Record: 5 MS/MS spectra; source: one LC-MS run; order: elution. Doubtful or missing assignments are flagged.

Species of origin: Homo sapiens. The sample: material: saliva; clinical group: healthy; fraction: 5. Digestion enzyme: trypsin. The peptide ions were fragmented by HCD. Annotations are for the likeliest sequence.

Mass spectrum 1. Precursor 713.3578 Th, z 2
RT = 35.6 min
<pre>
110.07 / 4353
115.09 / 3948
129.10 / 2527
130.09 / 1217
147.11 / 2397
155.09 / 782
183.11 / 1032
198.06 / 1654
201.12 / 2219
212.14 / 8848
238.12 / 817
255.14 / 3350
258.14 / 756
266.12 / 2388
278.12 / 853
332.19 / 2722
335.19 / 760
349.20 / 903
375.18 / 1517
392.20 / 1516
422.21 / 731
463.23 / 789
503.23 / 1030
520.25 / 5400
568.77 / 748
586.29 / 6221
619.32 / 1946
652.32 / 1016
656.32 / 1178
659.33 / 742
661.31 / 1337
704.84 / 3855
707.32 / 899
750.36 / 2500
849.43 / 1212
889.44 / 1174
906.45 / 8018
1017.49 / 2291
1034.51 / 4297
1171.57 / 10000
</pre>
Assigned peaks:
  1171.57 y11
  906.45 b8
  586.29 y11(2+)
  110.07 H immonium
  1034.51 y10
  704.84 p-NH3(2+)
  255.14 b2
  332.19 y3
  129.10 y1-H2O
  750.36 y7
  147.11 y1
  266.12 int. HQ
  1017.49 y10-NH3
  619.32 y6
  375.18 b3-NH3
  392.20 b3
  130.09 y1-NH3
  849.43 y8
  656.32 y12-NH3(2+)
  889.44 b8-NH3
  503.23 b4-NH3
  238.12 b2-NH3
  463.23 y4
  258.14 y2-NH3
  659.33 b6-NH3
  422.21 int. HQGV
Potential peptides:
1. PR[+0.9840]HQGVMVGMGQK | 99%
Theoretical neutral mass: 1424.7017 Da; Explained intensity: 70%

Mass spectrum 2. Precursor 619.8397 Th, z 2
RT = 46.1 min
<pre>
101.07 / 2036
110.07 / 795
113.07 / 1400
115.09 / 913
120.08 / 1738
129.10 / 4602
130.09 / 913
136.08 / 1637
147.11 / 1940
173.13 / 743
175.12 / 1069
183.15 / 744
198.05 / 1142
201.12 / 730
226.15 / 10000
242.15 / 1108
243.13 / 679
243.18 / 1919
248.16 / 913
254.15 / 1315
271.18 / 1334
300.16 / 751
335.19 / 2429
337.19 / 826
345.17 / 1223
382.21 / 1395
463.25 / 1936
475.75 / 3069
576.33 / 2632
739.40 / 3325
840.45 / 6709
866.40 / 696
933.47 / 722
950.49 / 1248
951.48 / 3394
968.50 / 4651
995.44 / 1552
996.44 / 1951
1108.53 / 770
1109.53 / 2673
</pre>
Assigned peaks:
  840.45 y7
  968.50 y8
  129.10 y1-H2O
  951.48 y8-NH3
  739.40 y6
  475.75 y8-H2O(2+)
  576.33 y5
  335.19 y3
  101.07 Q immonium
  147.11 y1
  463.25 y4
  243.18 a2
  136.08 Y immonium
  382.21 b3-NH3
  271.18 b2
  254.15 b2-NH3
  950.49 y8-H2O
  242.15 int. IQ
  130.09 y1-NH3
  248.16 y2
Potential peptides:
1. R[+0.9840]IQTYLQSTK | 99%
Theoretical neutral mass: 1237.6667 Da; Explained intensity: 61%; Taxon: Homo sapiens

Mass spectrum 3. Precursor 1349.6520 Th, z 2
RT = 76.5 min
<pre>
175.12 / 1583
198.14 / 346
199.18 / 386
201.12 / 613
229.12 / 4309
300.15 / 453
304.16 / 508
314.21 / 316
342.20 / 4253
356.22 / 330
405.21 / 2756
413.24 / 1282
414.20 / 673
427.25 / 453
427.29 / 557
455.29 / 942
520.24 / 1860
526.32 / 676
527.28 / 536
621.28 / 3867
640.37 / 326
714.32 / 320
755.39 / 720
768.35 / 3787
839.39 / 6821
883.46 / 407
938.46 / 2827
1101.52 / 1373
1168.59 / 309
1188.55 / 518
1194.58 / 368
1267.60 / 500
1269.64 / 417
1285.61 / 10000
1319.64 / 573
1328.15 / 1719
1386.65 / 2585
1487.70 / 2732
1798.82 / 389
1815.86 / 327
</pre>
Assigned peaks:
  1285.61 y11
  839.39 y7
  229.12 b2
  342.20 b3
  621.28 y5
  768.35 y6
  938.46 y8
  405.21 y3
  1487.70 y13
  1386.65 y12
  520.24 y4
  175.12 y1
  1101.52 y9
  455.29 b4
  755.39 b7
  526.32 b5
  414.20 int. LAND
  201.12 a2
  427.29 a4
  1188.55 y10
  304.16 y2
  1267.60 y11-H2O
  300.15 int. TTP
  427.25 int. EILA
  883.46 b8
  1798.82 y16-NH3
  1194.58 b11-NH3
  356.22 int. EIL
  1815.86 y16
  640.37 b6
  314.21 a3
Potential peptides:
1. VEILANDQGNR[+0.9840]TTPSYVAFTDTER | 99%
Theoretical neutral mass: 2697.2882 Da; Explained intensity: 91%

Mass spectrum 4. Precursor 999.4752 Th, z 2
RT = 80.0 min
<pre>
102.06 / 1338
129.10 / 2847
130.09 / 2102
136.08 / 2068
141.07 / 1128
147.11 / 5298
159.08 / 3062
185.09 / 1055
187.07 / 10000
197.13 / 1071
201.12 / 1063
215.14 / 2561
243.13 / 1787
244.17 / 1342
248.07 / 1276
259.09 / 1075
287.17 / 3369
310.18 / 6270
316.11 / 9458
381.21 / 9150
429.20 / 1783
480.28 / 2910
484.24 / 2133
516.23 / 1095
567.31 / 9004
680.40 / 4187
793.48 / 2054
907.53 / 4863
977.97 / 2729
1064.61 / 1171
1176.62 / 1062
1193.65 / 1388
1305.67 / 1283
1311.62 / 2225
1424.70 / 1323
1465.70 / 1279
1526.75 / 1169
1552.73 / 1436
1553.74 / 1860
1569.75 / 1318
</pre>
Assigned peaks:
  187.07 b2
  316.11 b3
  381.21 y3
  567.31 y5
  310.18 y2
  147.11 y1
  680.40 y6
  159.08 a2
  480.28 y4
  129.10 y1-H2O
  215.14 int. EL-CO
  130.09 y1-NH3
  136.08 Y immonium
  793.48 y7
  1553.74 y13-NH3 isotope
  243.13 int. EL
  429.20 b4
  1552.73 y13-NH3
  1193.65 y10
  102.06 E immonium
  1569.75 y13
  1305.67 y11-NH3
  1465.70 y12-NH3
  248.07 int. SC[+57.0215]
  1064.61 y9
  516.23 b5
  259.09 int. EE
  201.12 int. LS
  1176.62 y10-NH3
Potential peptides:
1. GEELSC[+57.0215]EERN[+0.9840]LLSVAYK | 65%
2. GEELSC[+57.0215]EER[+0.9840]NLLSVAYK | 30%
Localization is not certain.
Taxon: Homo sapiens

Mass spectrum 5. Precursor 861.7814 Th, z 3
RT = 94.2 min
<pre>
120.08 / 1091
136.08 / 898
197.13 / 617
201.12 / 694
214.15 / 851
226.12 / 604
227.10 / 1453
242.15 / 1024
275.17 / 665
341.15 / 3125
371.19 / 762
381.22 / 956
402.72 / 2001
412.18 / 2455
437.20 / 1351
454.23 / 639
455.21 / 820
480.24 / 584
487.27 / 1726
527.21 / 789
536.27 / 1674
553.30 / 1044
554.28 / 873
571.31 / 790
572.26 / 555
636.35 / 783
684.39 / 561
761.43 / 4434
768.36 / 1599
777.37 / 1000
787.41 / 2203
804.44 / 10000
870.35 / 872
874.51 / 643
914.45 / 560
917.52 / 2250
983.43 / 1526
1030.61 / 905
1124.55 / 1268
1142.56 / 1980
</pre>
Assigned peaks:
  804.44 y7
  341.15 int. PEN
  412.18 int. PENA
  917.52 y8
  787.41 y7-NH3
  402.72 y7(2+)
  1142.56 b10
  227.10 int. PE
  1124.55 b10-H2O
  120.08 F immonium
  553.30 b5-H2O
  242.15 b2
  1030.61 y9
  554.28 b5-NH3
  214.15 a2
  455.21 b4-NH3
  571.31 b5
  636.35 y5
  371.19 b3
  201.12 int. TV
  454.23 b4-H2O
  226.12 int. PAG
  684.39 b6
  914.45 b8
Potential peptides:
1. QLETVLDDLDPENALLPAGFRQ[+0.9840]K | 65%
2. QLETVLDDLDPENALLPAGFR[+0.9840]QK | 25%
Localization is not certain.
Taxon: Homo sapiens